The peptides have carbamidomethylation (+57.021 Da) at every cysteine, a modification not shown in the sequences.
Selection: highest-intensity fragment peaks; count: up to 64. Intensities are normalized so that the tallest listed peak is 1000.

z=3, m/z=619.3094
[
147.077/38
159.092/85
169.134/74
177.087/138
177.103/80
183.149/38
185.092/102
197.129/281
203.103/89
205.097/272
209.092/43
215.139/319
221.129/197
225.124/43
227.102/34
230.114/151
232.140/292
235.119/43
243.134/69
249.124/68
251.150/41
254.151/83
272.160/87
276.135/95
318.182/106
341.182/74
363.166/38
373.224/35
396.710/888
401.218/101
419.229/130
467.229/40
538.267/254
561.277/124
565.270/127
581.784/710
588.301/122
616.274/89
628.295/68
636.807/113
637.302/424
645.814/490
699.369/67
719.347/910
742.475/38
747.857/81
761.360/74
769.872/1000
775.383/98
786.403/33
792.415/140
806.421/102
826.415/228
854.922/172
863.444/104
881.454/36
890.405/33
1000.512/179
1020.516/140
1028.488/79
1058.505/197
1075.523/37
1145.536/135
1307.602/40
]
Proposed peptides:
- FGLTFQSPADARAFDRG, 0.99
Modifications: none
Theoretical neutral mass: 1854.9013 Da
Mass error: +2.7 ppm
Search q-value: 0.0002
Order taken from the database: P8-D10, A11-R12, A13-D15, R16-G17
What each peak is:
[
147.077/38 unknown
159.092/85 unknown
169.134/74 unknown
177.087/138 unknown
177.103/80 a2
183.149/38 unknown
185.092/102 internal-SP
197.129/281 internal-LT-H2O
203.103/89 unknown
205.097/272 b2
209.092/43 unknown
215.139/319 internal-LT
221.129/197 internal-TF-CO
225.124/43 unknown
227.102/34 unknown
230.114/151 unknown
232.140/292 y2
235.119/43 unknown
243.134/69 unknown
249.124/68 internal-TF
251.150/41 unknown
254.151/83 internal-GLT-H2O
272.160/87 internal-GLT
276.135/95 internal-FQ
318.182/106 b3
341.182/74 unknown
363.166/38 internal-FQS
373.224/35 unknown
396.710/888 y7^2
401.218/101 b4-H2O
419.229/130 b4
467.229/40 unknown
538.267/254 y10^2
561.277/124 unknown
565.270/127 y5
581.784/710 y11^2
588.301/122 unknown
616.274/89 unknown
628.295/68 unknown
636.807/113 y12-H2O^2
637.302/424 y12-NH3^2
645.814/490 y12^2
699.369/67 unknown
719.347/910 y13^2
742.475/38 unknown
747.857/81 unknown
761.360/74 y14-NH3^2
769.872/1000 y14^2
775.383/98 y7-NH3
786.403/33 unknown
792.415/140 y7
806.421/102 unknown
826.415/228 y15^2
854.922/172 y16^2
863.444/104 unknown
881.454/36 unknown
890.405/33 y8-NH3
1000.512/179 unknown
1020.516/140 unknown
1028.488/79 unknown
1058.505/197 y10-NH3
1075.523/37 y10
1145.536/135 y11-NH3
1307.602/40 unknown
]

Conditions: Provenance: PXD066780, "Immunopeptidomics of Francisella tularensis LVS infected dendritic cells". Data were acquired on peptides that had not been treated with a protease. Spectrometer: Q Exactive.